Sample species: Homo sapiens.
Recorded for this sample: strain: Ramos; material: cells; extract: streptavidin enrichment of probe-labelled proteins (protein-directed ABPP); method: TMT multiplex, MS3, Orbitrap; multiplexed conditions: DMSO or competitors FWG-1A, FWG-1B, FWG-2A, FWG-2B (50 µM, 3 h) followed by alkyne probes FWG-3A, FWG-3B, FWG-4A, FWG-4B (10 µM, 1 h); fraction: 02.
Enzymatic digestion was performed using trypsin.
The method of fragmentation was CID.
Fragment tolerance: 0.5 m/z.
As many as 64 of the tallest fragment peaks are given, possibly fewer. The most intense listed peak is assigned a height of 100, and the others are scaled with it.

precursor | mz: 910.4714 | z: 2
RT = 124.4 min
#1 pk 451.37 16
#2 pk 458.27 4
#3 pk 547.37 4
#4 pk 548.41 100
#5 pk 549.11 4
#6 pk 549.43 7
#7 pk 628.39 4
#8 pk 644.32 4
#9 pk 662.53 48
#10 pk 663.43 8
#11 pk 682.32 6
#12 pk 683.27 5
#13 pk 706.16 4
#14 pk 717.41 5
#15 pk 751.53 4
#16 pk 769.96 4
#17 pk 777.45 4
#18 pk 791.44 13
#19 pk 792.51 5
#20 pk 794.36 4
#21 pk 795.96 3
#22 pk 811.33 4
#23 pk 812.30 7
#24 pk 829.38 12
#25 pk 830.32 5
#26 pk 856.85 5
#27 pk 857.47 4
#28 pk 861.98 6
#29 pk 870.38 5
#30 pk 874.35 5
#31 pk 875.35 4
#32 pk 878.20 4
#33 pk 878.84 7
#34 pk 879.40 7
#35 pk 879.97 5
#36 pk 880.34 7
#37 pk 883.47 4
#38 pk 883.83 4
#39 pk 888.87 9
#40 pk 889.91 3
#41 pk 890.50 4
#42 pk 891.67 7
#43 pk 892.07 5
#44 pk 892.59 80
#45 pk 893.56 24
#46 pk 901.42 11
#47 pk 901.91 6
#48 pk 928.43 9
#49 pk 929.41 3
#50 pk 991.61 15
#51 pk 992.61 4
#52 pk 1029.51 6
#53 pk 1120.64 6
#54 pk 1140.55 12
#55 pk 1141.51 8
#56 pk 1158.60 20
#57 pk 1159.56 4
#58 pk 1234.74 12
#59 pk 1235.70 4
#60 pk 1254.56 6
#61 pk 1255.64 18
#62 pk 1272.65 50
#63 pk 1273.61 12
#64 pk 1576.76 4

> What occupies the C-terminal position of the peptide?
It is lysine (K).

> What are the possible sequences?
SAVEAQNEVTENPK[+304.2071]
How sure: 0.99

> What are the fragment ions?
y_1	451.37
y_2	548.41
y_3	662.53
y_4	791.44
y_5	892.59
y_6	991.61
y_7	1120.64
y_8	1234.74
y_10++	717.41
b_5	458.27
b_8	829.38
b_9	928.43
b_10	1029.51
b_11	1158.60
b_12	1272.65
b_7-H2O	682.32
b_8-H2O	811.33
b_8-NH3	812.30
b_11-H2O	1140.55
b_12-H2O	1254.56
b_12-NH3	1255.64
precursor-H2O++	901.42
y_3 13C	663.43
y_4 13C	792.51
b_8 13C	830.32
y_5 13C	893.56
b_9 13C	929.41
y_6 13C	992.61
b_11 13C	1159.56
y_8 13C	1235.70
b_12 13C	1273.61

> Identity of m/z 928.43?
That peak, m/z 928.43, is b_9: the first 9 residues (SAVEAQNEV), charge 1+.

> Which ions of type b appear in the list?
b5, b8, b9, b10, b11 and b12.

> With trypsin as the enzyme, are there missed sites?
Missed cleavages: none.